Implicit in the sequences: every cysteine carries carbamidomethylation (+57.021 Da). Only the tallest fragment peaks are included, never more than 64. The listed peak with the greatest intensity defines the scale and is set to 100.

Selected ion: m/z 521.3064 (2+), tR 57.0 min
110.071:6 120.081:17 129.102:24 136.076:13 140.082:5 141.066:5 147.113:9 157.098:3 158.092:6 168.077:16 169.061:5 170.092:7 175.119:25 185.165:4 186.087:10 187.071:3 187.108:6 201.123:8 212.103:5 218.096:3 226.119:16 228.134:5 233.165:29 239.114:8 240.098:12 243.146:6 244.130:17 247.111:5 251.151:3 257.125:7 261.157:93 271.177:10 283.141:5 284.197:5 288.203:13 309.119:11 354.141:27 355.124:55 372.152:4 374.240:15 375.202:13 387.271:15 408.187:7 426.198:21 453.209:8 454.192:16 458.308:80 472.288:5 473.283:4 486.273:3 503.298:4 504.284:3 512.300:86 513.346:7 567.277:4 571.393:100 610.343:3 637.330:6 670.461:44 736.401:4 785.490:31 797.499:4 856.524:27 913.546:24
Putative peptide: QGADVIAVIR (prob. 99%)
Mods: none; Elemental formula: C45H80N14O14; Precursor error: +0.4 ppm; Share of listed intensity explained: 62%; Cleavages seen: 9 of 9; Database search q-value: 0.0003
Annotated peaks:
110.071 6 n/a
120.081 17 n/a
129.102 24 n/a
136.076 13 n/a
140.082 5 n/a
141.066 5 n/a
147.113 9 n/a
157.098 3 n/a
158.092 6 a(2)
168.077 16 b(2)-H2O
169.061 5 b(2)-NH3
170.092 7 n/a
175.119 25 y(1)
185.165 4 n/a
186.087 10 b(2)
187.071 3 internal-AD
187.108 6 n/a
201.123 8 n/a
212.103 5 n/a
218.096 3 n/a
226.119 16 n/a
228.134 5 n/a
233.165 29 n/a
239.114 8 b(3)-H2O
240.098 12 b(3)-NH3
243.146 6 n/a
244.130 17 n/a
247.111 5 n/a
251.151 3 n/a
257.125 7 b(3)
261.157 93 n/a
271.177 10 y(2)-NH3
283.141 5 n/a
284.197 5 internal-VIA
288.203 13 y(2)
309.119 11 n/a
354.141 27 b(4)-H2O
355.124 55 b(4)-NH3
372.152 4 b(4)
374.240 15 n/a
375.202 13 n/a
387.271 15 y(3)
408.187 7 n/a
426.198 21 n/a
453.209 8 b(5)-H2O
454.192 16 b(5)-NH3
458.308 80 y(4)
472.288 5 n/a
473.283 4 n/a
486.273 3 n/a
503.298 4 n/a
504.284 3 n/a
512.300 86 precursor-H2O^2+
513.346 7 n/a
567.277 4 b(6)-NH3
571.393 100 y(5)
610.343 3 n/a
637.330 6 b(7)-H2O
670.461 44 y(6)
736.401 4 b(8)-H2O
785.490 31 y(7)
797.499 4 n/a
856.524 27 y(8)
913.546 24 y(9)

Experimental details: The proteins had been digested by trypsin. Mass spectrometer: Orbitrap Exploris 480. Fragmentation method: HCD.